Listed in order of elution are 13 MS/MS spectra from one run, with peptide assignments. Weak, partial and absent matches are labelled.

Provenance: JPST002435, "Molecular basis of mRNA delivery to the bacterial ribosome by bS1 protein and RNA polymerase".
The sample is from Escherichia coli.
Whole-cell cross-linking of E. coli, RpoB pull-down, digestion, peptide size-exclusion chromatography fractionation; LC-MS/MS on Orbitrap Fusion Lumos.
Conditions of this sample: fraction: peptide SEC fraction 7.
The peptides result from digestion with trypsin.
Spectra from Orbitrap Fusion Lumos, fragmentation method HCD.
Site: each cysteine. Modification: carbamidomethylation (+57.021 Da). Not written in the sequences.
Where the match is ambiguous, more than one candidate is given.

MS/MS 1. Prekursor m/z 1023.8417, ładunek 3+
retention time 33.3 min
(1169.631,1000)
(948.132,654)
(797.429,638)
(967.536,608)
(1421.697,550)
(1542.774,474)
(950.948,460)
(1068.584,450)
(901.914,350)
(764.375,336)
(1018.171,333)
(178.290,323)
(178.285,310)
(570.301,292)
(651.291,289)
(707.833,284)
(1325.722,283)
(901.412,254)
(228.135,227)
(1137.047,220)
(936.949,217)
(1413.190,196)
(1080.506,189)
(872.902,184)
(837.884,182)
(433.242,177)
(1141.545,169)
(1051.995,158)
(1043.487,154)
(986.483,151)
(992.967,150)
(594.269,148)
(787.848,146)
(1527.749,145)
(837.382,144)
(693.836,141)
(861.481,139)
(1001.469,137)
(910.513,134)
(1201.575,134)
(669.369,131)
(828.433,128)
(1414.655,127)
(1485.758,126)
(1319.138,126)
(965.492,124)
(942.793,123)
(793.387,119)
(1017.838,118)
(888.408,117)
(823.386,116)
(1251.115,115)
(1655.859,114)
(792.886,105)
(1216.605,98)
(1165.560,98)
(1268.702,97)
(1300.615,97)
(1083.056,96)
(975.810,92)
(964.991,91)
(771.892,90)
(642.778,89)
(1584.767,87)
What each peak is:
433.242: y4
570.301: y5
669.369: y6
797.429: y8
910.513: y9
967.536: y10
1068.584: y11
1169.631: y12
1268.702: y13
1325.722: y14
1485.758: y15
1542.774: y16
771.892: y16++
1655.859: y17
828.433: y17++
964.991: y19++
1083.056: y21++
1421.697: y27++
948.132: y27+++
228.135: b2
1141.545: b10
651.291: b11++
1414.655: b12
707.833: b12++
1527.749: b13
764.375: b13++
1584.767: b14
792.886: b14++
872.902: b15++
901.412: b16++
950.948: b17++
1001.469: b18++
1051.995: b19++
1080.506: b20++
1137.047: b21++
1165.560: b22++
1319.138: b25++
1413.190: y27-NH3++
642.778: b11-NH3++
992.967: b18-NH3++
1043.487: b19-NH3++
1017.838: precursor-H2O+++
1018.171: precursor-NH3+++
793.387: b14++ iso1
901.914: b16++ iso1
965.492: y19++ iso1
Peptide call: INPEANHEHVCLLGCGVTTGIGAVHNTAK
Assignment confidence: very strong, 99%
Could also be: none in contention

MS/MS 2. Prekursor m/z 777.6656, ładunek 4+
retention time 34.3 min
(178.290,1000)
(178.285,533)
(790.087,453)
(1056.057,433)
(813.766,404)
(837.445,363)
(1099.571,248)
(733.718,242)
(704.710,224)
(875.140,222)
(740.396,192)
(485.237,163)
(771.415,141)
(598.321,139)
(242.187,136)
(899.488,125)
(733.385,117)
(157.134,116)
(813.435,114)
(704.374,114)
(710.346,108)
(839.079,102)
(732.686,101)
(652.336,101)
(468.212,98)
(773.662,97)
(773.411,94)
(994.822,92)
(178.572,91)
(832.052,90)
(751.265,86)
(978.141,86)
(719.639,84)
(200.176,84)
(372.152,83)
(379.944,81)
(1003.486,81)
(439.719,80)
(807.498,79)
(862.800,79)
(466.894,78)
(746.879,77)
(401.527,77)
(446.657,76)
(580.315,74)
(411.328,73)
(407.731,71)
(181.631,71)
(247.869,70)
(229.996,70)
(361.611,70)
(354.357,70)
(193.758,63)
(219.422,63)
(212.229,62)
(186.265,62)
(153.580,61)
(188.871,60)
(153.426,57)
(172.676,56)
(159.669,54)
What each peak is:
1056.057: y19++
704.374: y19+++
1099.571: y20++
733.385: y20+++
790.087: y22+++
813.766: y23+++
837.445: y24+++
875.140: y25+++
485.237: b5
598.321: b6
740.396: b8
468.212: b5-NH3
580.315: b6-H2O
652.336: b7-NH3
773.411: precursor-NH3++++
372.152: internal DNAA
704.710: y19+++ iso1
733.718: y20+++ iso1
773.662: precursor-NH3++++ iso1
Peptide call: LDNAALAAGISPNYINAHGKPQSISAETKR
Assignment confidence: weak, 60%
Could also be: none in contention

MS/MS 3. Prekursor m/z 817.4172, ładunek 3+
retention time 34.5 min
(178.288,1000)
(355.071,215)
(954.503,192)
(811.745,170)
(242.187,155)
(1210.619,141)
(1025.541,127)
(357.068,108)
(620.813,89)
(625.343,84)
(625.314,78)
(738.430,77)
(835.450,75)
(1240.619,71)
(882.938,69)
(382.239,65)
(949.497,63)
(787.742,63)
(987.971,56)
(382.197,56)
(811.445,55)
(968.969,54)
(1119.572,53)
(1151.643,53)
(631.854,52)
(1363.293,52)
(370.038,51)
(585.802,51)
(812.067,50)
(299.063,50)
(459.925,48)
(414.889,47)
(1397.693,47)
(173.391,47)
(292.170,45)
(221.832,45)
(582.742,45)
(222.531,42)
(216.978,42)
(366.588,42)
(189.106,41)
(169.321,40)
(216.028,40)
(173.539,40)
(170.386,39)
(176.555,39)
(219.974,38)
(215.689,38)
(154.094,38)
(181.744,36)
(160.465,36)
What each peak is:
625.343: y5
738.430: y6
954.503: y8
1025.541: y9
1210.619: y11
625.314: b5
835.450: b7
949.497: b9
1240.619: b11
620.813: b11++
968.969: b18-H2O++
811.745: precursor-NH3+++
Peptide call: VM(+15.99)IHQPLGGYQGQATDIEIHAR
Assignment confidence: strong, 90%
Could also be: none in contention

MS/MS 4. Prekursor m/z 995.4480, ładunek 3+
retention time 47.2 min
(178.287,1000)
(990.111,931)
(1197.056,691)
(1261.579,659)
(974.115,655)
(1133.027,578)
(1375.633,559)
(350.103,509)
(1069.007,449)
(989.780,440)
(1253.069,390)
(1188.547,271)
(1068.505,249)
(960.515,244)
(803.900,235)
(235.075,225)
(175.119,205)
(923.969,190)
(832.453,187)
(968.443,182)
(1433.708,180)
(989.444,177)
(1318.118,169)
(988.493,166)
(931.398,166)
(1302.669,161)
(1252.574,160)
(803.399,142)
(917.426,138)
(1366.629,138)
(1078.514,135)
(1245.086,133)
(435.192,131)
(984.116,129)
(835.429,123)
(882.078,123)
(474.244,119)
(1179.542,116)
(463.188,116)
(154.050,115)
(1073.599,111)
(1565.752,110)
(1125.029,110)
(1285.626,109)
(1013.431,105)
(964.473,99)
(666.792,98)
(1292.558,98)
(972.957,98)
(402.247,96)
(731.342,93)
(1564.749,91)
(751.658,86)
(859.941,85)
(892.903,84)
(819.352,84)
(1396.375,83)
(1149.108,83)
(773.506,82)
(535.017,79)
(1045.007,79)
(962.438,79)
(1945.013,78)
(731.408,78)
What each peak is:
175.119: y1
835.429: y7
964.473: y8
1078.514: y9
803.399: y13++
859.941: y14++
923.969: y15++
988.493: y16++
1068.505: y17++
1133.027: y18++
1197.056: y19++
1261.579: y20++
1318.118: y21++
1375.633: y22++
917.426: y22+++
235.075: b2
350.103: b3
463.188: b4
1188.547: y19-NH3++
1252.574: y20-H2O++
1253.069: y20-NH3++
1366.629: y22-H2O++
435.192: a4
974.115: precursor-CH4SO+++
989.444: precursor-H2O+++
989.780: precursor-NH3+++
803.900: y13++ iso1
990.111: precursor-NH3+++ iso1
1069.007: y17++ iso1
Peptide call: SM(+15.99)DLEQECEQLREELNETNSETKR
Assignment confidence: very strong, 99%
Could also be: none in contention

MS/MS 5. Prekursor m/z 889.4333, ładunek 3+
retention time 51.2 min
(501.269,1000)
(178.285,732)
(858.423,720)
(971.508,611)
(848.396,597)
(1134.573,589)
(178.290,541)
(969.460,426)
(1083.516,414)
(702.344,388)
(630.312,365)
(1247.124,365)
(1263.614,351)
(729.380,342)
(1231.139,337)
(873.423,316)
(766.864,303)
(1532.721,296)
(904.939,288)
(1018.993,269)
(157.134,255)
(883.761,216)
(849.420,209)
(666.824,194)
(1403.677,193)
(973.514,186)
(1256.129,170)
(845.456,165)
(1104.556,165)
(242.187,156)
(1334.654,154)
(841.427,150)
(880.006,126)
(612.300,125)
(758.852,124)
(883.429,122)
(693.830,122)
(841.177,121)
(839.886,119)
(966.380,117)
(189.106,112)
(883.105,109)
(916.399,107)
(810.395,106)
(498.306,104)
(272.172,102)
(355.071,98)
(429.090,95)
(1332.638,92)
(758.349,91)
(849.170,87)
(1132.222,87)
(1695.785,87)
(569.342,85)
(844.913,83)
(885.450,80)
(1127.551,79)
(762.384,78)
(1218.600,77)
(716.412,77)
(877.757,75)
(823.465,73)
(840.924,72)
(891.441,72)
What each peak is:
501.269: y4
630.312: y5
729.380: y6
858.423: y7
971.508: y8
1134.573: y9
1263.614: y10
1334.654: y11
498.306: b4
569.342: b5
716.412: b6
845.456: b7
973.514: b8
1104.556: b9
1218.600: b10
1332.638: b11
666.824: b11++
1403.677: b12
702.344: b12++
1532.721: b13
766.864: b13++
1695.785: b14
848.396: b14++
904.939: b15++
969.460: b16++
1018.993: b17++
1083.516: b18++
612.300: y5-H2O
693.830: b12-NH3++
758.349: b13-NH3++
839.886: b14-NH3++
883.429: precursor-H2O+++
883.761: precursor-NH3+++
758.852: b13-NH3++ iso1
Peptide call: VRELAFEQMNNAEYIEVEPEQK
Assignment confidence: very strong, 99%
Could also be: none in contention

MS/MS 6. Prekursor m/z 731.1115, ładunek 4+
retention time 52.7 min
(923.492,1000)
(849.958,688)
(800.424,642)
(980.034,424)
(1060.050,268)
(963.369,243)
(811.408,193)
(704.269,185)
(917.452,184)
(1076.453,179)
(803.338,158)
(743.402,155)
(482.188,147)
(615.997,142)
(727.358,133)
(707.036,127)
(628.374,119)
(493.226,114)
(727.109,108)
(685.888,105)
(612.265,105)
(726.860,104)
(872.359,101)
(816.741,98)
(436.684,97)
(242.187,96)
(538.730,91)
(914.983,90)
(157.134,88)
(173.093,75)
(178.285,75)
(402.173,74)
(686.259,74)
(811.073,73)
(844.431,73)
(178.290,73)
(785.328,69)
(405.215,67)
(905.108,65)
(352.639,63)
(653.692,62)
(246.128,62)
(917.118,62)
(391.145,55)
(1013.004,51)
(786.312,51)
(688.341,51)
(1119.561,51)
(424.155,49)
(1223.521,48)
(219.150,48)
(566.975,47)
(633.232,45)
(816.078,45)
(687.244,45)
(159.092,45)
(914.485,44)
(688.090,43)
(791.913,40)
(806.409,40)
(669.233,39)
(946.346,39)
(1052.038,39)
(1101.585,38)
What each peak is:
628.374: y11++
685.888: y12++
743.402: y13++
800.424: y14++
849.958: y15++
566.975: y15+++
923.492: y16++
615.997: y16+++
980.034: y17++
653.692: y17+++
1060.050: y18++
707.036: y18+++
917.118: y24+++
688.090: y24++++
173.093: b2
633.232: b6
704.269: b7
803.338: b8
963.369: b9
1076.453: b10
1223.521: b11
791.913: y14-NH3++
914.485: y16-H2O++
914.983: y16-NH3++
686.259: b7-H2O
687.244: b7-NH3
785.328: b8-H2O
786.312: b8-NH3
946.346: b9-NH3
726.860: precursor-NH3++++
242.187: internal LK
688.341: y24++++ iso1
727.109: precursor-NH3++++ iso1
727.358: precursor-NH3++++ iso2
917.452: y24+++ iso1
Peptide call: TANGCEAVCIFVNDDGSRPVLEELKK
Assignment confidence: strong, 90%
Could also be: none in contention

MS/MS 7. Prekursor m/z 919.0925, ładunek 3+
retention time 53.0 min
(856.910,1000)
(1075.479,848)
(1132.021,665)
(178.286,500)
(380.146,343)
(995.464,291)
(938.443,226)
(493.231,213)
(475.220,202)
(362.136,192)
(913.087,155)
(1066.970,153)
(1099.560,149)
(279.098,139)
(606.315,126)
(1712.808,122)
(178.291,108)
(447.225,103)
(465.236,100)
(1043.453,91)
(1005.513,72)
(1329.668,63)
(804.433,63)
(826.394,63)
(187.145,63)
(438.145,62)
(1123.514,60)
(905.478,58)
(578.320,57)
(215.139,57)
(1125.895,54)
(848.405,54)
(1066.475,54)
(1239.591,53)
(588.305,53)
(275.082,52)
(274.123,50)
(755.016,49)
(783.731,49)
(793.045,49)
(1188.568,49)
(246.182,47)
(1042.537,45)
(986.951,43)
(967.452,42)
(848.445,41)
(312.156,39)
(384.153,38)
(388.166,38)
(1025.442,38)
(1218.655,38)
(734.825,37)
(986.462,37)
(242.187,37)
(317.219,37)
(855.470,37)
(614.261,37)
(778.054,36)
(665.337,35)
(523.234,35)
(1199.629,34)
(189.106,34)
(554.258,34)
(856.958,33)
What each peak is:
246.182: y2
317.219: y3
804.433: y8
905.478: y9
1042.537: y10
1099.560: y11
1329.668: y13
665.337: y13++
1712.808: y17
856.910: y17++
938.443: y18++
995.464: y19++
1075.479: y20++
1132.021: y21++
1188.568: y22++
826.394: y23+++
279.098: b2
380.146: b3
493.231: b4
606.315: b5
1043.453: b8
848.405: y17-NH3++
986.462: y19-H2O++
986.951: y19-NH3++
1066.475: y20-H2O++
1066.970: y20-NH3++
1123.514: y21-NH3++
362.136: b3-H2O
475.220: b4-H2O
588.305: b5-H2O
1025.442: b8-H2O
465.236: a4
578.320: a5
913.087: precursor-H2O+++
187.145: internal TI-CO
215.139: internal TI
274.123: internal IC
275.082: internal CN
384.153: internal PNGD
388.166: internal ICN
438.145: internal CNY
614.261: internal PNGDMV
Peptide call: YDTIICNYPNGDMVGHTGVMEAAVK
Assignment confidence: very strong, 99%
Could also be: none in contention

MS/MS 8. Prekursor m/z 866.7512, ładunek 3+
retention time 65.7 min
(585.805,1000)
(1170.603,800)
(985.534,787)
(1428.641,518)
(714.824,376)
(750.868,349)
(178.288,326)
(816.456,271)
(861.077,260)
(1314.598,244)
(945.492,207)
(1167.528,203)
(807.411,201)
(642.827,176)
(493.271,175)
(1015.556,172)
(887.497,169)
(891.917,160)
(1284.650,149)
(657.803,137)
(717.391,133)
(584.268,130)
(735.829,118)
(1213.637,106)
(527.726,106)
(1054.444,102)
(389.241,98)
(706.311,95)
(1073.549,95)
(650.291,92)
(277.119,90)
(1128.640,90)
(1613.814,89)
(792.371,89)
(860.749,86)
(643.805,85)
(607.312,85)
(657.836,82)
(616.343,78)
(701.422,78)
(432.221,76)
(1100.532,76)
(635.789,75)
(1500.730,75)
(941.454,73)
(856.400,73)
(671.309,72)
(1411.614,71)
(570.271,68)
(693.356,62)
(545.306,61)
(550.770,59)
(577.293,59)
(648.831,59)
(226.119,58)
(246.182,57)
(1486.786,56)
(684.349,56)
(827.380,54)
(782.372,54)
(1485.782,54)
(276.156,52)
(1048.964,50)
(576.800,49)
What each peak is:
276.156: y2
389.241: y3
701.422: y6
816.456: y7
945.492: y8
1073.549: y9
1170.603: y10
585.805: y10++
1284.650: y11
642.827: y11++
650.291: b6
1054.444: b9
527.726: b9++
1167.528: b10
584.268: b10++
1314.598: b11
657.803: b11++
1428.641: b12
714.824: b12++
827.380: b14++
1048.964: b18++
576.800: y10-H2O++
577.293: y10-NH3++
1411.614: b12-NH3
706.311: b12-NH3++
860.749: precursor-H2O+++
861.077: precursor-NH3+++
226.119: internal PQ
Peptide call: SPVNDHPFCLFNPQEDAQILEK
Assignment confidence: very strong, 99%
Could also be: none in contention

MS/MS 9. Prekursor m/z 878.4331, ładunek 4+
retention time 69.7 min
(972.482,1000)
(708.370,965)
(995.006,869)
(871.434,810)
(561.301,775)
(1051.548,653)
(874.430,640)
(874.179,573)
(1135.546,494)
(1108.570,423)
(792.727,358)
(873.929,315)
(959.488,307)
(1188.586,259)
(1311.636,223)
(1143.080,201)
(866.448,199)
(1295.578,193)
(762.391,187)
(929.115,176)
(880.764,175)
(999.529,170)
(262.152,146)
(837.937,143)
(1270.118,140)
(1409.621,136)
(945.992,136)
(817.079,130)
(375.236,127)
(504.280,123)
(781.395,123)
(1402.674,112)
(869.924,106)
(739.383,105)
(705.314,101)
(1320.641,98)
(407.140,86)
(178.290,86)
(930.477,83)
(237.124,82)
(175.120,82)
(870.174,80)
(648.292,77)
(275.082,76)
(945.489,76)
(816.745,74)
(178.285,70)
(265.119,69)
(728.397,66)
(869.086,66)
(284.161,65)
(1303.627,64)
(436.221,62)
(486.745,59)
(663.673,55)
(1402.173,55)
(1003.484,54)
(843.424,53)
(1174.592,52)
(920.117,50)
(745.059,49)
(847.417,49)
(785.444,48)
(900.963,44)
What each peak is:
175.120: y1
262.152: y2
375.236: y3
504.280: y4
561.301: y5
708.370: y6
871.434: y7
436.221: y7++
972.482: y8
486.745: y8++
1135.546: y9
1295.578: y10
648.292: y10++
1409.621: y11
705.314: y11++
999.529: b9
781.395: b14++
837.937: b15++
866.448: b16++
959.488: b17++
995.006: b18++
663.673: b18+++
1051.548: b19++
1108.570: b20++
739.383: b20+++
1188.586: b21++
792.727: b21+++
1270.118: b22++
1320.641: b23++
880.764: b23+++
1402.173: b24++
284.161: b3-H2O
1311.636: b23-H2O++
873.929: precursor-H2O++++
874.179: precursor-NH3++++
237.124: internal YT-CO
265.119: internal YT
275.082: internal NC
874.430: precursor-NH3++++ iso1
1402.674: b24++ iso1
Peptide call: STIFVQSHVPEHAQLGWALNCYTYFGELSR
Assignment confidence: very strong, 99%
Could also be: none in contention

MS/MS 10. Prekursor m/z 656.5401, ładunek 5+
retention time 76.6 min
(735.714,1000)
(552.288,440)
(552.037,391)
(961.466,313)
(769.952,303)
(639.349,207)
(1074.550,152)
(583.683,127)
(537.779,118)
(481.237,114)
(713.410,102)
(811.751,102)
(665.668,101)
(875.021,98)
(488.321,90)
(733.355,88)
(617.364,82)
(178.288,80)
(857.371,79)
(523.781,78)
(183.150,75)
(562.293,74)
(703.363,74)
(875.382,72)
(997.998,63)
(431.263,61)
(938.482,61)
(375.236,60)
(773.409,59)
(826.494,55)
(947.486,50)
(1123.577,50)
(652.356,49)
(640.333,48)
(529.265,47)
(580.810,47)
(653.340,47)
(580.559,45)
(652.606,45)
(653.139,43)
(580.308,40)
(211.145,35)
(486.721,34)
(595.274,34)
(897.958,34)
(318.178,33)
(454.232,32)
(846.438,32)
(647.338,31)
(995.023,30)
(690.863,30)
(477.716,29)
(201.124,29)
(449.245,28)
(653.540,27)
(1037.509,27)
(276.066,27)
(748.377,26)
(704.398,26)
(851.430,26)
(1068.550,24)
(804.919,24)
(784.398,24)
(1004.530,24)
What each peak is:
647.338: y5
784.398: y6
449.245: y7++
1123.577: y9
562.293: y9++
690.863: y11++
748.377: y12++
804.919: y13++
897.958: y14++
997.998: y16++
665.668: y16+++
703.363: y17+++
735.714: y18+++
773.409: y19+++
811.751: y20+++
733.355: b6
846.438: b7
961.466: b8
481.237: b8++
1074.550: b9
537.779: b9++
454.232: b4-NH3
529.265: b9-NH3++
653.139: precursor-NH3^5
183.150: internal LP-CO
211.145: internal LP
653.340: precursor-NH3^5 iso1
653.540: precursor-NH3^5 iso2
Peptide call: LKNDFDLDLPIAEWLDKEPELHEETLR
Assignment confidence: very strong, 99%
Could also be: none in contention
Probable second peptide in the scan: EEKPEFDPILLRPVDDLELTVR (4+, m/z 656.61): y3 375.236, y4 488.321, y5 617.364, b7 875.382

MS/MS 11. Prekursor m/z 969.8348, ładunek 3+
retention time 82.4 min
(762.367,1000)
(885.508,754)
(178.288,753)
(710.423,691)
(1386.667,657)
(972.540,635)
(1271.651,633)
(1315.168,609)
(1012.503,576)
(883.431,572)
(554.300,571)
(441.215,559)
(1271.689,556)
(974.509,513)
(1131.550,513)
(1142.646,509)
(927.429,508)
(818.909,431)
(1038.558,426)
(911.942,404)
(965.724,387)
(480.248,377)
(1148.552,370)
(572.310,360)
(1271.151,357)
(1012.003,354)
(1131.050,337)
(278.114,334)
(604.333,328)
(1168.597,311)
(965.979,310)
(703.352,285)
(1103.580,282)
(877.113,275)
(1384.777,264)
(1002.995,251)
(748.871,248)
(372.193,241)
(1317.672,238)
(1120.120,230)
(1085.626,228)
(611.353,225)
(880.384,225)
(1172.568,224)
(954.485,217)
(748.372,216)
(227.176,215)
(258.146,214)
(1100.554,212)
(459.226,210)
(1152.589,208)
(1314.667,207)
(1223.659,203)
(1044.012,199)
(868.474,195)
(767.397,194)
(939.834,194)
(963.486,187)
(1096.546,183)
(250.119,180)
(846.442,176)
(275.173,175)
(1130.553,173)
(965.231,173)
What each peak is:
275.173: y2
604.333: y5
885.508: y8
972.540: y9
1085.626: y10
1142.646: y11
1271.689: y12
1384.777: y13
868.474: y16++
974.509: y18++
1038.558: y19++
1168.597: y21++
372.193: b3
459.226: b4
572.310: b5
703.352: b6
1172.568: b10
1271.651: b11
1386.667: b12
762.367: b13++
818.909: b14++
883.431: b15++
911.942: b16++
1012.003: b18++
1152.589: b21++
258.146: y2-NH3
441.215: b4-H2O
554.300: b5-H2O
1002.995: b18-H2O++
1012.503: b18++ iso1
Peptide call: (-17.03)-QFLSLMEKPDVDHIEGLSPAISIEQK
Assignment confidence: very strong, 99%
Could also be: none in contention

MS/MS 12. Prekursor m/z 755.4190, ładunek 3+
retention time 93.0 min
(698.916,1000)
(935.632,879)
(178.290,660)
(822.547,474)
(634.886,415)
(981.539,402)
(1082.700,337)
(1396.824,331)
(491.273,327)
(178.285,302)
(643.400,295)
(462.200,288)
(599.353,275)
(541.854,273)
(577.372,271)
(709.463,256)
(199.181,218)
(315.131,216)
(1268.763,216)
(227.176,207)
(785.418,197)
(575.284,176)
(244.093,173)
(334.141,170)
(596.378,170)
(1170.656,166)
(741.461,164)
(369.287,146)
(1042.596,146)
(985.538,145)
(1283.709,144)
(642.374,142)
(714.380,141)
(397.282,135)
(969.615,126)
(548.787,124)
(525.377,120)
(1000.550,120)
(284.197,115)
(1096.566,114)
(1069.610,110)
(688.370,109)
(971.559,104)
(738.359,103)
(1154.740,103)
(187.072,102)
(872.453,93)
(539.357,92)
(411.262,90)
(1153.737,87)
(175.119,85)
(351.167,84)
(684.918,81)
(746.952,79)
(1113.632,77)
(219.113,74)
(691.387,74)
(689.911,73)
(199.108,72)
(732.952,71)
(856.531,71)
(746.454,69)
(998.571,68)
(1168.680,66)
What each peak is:
175.119: y1
599.353: y5
714.380: y6
785.418: y7
981.539: y9
491.273: y9++
1096.566: y10
548.787: y10++
284.197: b3
596.378: b7
709.463: b8
998.571: b11
1069.610: b12
1168.680: b13
1283.709: b14
Peptide call: LGLGVGVIASMAVDPVADPDLVR
Assignment confidence: very strong, 98%
Could also be: none in contention

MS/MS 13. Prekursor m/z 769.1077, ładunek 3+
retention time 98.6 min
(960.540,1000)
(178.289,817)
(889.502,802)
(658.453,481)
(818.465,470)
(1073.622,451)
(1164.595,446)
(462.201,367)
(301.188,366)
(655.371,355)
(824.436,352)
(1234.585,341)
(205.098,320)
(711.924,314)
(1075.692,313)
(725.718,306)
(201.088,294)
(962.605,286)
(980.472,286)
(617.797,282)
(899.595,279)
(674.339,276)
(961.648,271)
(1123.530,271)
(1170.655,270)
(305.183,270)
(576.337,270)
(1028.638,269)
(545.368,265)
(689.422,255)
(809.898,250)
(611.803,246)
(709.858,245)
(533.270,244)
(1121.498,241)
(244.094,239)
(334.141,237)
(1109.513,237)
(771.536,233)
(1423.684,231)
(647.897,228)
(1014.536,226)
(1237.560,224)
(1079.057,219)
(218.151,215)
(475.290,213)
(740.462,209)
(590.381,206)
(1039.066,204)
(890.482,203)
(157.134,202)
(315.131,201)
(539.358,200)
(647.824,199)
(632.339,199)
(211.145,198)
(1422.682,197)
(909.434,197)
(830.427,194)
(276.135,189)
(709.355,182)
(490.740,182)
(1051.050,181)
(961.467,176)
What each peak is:
909.434: y7
533.270: y9++
1164.595: y10
1028.638: b8
1014.536: b17-H2O++
Peptide call: (+42.01)-GLWLKIFKIVVGENENYLK
Assignment confidence: very weak, 30%
Could also be: GLWLKIFK(+42.01)IVVGENENYLK - very weak, 15%; GLWLKIFKIVVGENENYLK(+42.01) - very weak, 5%; GLWLK(+42.01)IFKIVVGENENYLK - very weak, 5%
Too few site-determining ions to place the modification firmly.